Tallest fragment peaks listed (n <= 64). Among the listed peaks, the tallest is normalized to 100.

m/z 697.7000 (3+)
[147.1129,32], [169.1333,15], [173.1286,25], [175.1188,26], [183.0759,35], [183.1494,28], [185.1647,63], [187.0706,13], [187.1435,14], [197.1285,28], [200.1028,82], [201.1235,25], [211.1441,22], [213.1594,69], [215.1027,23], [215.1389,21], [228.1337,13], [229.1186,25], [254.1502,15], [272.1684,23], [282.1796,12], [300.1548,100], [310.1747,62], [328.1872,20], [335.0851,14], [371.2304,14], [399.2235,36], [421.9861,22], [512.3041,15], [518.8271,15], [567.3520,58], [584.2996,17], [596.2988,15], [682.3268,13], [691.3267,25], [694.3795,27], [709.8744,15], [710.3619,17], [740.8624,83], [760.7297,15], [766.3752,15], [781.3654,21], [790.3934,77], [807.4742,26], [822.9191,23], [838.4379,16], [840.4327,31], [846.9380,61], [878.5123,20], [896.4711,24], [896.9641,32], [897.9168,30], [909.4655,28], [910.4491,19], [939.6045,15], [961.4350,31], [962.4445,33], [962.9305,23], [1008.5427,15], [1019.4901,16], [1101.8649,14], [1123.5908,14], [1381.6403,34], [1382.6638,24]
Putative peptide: ADIVLVVEEDVKNEEVYK, 0.99
Molecular formula: C93H151N21O33 | Calculated monoisotopic mass: 2090.0783 Da | Mass error: -0.1 ppm | Explained intensity: 37% | Bonds covered: 11 of 17 | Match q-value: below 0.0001 | Protein: LOW QUALITY PROTEIN: apolipophorins-like (LOC103505251, A0A3Q0IJI9) | Residues: 2828-2845 | Measured neutral mass: 2090.078 Da
Identified fragments:
[147.1129,32] [y1], [169.1333,15] [unknown], [173.1286,25] [unknown], [175.1188,26] [unknown], [183.0759,35] [unknown], [183.1494,28] [unknown], [185.1647,63] [unknown], [187.0706,13] [b2], [187.1435,14] [unknown], [197.1285,28] [unknown], [200.1028,82] [unknown], [201.1235,25] [unknown], [211.1441,22] [unknown], [213.1594,69] [unknown], [215.1027,23] [unknown], [215.1389,21] [unknown], [228.1337,13] [unknown], [229.1186,25] [unknown], [254.1502,15] [unknown], [272.1684,23] [unknown], [282.1796,12] [unknown], [300.1548,100] [b3], [310.1747,62] [y2], [328.1872,20] [int DIV], [335.0851,14] [unknown], [371.2304,14] [a4], [399.2235,36] [b4], [421.9861,22] [unknown], [512.3041,15] [b5], [518.8271,15] [unknown], [567.3520,58] [unknown], [584.2996,17] [unknown], [596.2988,15] [unknown], [682.3268,13] [y11-H2O 2+], [691.3267,25] [y11 2+], [694.3795,27] [unknown], [709.8744,15] [unknown], [710.3619,17] [unknown], [740.8624,83] [y12 2+], [760.7297,15] [unknown], [766.3752,15] [unknown], [781.3654,21] [y6], [790.3934,77] [y13 2+], [807.4742,26] [unknown], [822.9191,23] [unknown], [838.4379,16] [unknown], [840.4327,31] [unknown], [846.9380,61] [y14 2+], [878.5123,20] [unknown], [896.4711,24] [y15 2+], [896.9641,32] [unknown], [897.9168,30] [unknown], [909.4655,28] [y7], [910.4491,19] [unknown], [939.6045,15] [unknown], [961.4350,31] [unknown], [962.4445,33] [unknown], [962.9305,23] [unknown], [1008.5427,15] [y8], [1019.4901,16] [unknown], [1101.8649,14] [unknown], [1123.5908,14] [unknown], [1381.6403,34] [y11], [1382.6638,24] [unknown]

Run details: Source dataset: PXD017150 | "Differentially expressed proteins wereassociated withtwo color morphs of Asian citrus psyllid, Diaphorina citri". Taxon: Diaphorina citri. Whole psyllids cryoground, TCA/acetone precipitation, urea/TEAB resuspension, DTT reduction, MMTS alkylation, trypsin digestion, MCX SPE cleanup; LC-MS/MS on a Q Exactive. Proteolysis was carried out with trypsin. Mass spectrometer: Q Exactive.